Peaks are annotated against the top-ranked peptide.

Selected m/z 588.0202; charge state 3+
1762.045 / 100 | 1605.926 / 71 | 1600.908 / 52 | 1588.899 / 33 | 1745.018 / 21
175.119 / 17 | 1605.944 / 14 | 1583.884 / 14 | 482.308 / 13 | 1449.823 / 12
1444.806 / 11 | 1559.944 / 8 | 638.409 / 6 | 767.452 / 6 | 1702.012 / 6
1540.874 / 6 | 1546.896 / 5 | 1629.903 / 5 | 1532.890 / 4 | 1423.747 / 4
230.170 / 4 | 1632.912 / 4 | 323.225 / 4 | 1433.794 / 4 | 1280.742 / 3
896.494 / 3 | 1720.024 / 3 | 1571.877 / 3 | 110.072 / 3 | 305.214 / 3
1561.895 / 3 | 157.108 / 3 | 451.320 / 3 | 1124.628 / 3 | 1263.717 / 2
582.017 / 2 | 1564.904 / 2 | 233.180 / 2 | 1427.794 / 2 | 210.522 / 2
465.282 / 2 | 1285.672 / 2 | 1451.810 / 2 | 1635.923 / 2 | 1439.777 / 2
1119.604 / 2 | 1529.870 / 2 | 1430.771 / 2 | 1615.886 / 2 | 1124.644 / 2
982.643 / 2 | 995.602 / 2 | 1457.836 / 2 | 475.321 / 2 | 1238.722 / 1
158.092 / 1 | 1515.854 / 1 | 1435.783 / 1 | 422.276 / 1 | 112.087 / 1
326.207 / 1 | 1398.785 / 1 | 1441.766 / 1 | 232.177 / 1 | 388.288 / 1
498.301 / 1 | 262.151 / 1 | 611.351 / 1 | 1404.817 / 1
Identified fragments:
| m/z | ion |
|---|---|
| 175.119 | y1 +R |
| 482.308 | y4 +PPL |
| 638.409 | y5 +R |
| 767.452 | y6 +E |
| 896.494 | y7 +E |
| 995.602 | b3 +[TMTpro]-K[TMTpro]EE |
| 498.301 | b3 2+ |
| 1124.644 | b4 +E |
| 1280.742 | b5 +R |
| 157.108 | y1-H2O |
| 158.092 | y1-NH3 |
| 465.282 | y4-NH3 |
| 1263.717 | b5-NH3 |
| 1457.836 | b7-NH3 |
| 582.017 | p-H2O 3+ |
| 1762.045 | p |
| 112.087 | immonium R-NH3 |
| 305.214 | intact tag |
Peptide candidates:
1) [TMTpro]-K[TMTpro]EEERPPLR - 0.90
Mods: a TMTpro tag on the N-terminus and a TMTpro tag on K1
Monoisotopic mass: 1761.0394 Da
Matched intensity: 33%
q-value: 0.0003
Protein: Coatomer subunit beta (COPB1, A0A9F2QYQ0)
Location: 535-543
Taxon: Python bivittatus
Precursor neutral mass: 1761.039 Da
Order not fixed by the main ion series: K1-E2, P6-L8

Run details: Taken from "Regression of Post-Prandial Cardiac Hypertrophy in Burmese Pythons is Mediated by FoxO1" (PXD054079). The origin of the sample is Python bivittatus. Experimental condition: material: heart ventricle tissue; mixed: pooled feeding timepoints (TMT multiplex). Proteolysis was carried out with trypsin. Instrument = Q Exactive HF-X. Peaks come from MaxQuant's processed lists, in which most multiply charged fragments are given as 1+.